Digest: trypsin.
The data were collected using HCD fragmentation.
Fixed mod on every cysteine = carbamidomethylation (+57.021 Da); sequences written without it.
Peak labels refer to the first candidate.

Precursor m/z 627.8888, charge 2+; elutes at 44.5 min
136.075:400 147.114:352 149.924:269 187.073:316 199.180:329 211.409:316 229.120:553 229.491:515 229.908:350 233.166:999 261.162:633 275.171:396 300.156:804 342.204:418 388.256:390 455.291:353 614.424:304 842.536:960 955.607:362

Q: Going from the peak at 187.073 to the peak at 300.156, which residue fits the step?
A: The interval measures 113.083 and matches leucine or isoleucine (L/I), residue mass 113.084.

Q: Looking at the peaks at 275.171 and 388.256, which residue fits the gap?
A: The difference is 113.085, which corresponds to leucine or isoleucine (L/I), residue mass 113.084.

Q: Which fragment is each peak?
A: 147.114 y1, 275.171 y2, 388.256 y3, 614.424 y5, 842.536 y7, 187.073 b2, 300.156 b3, 229.120 int DI, 342.204 int DII, 455.291 int DIII

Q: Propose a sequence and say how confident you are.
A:
#1 ADIIIDILLQK	secure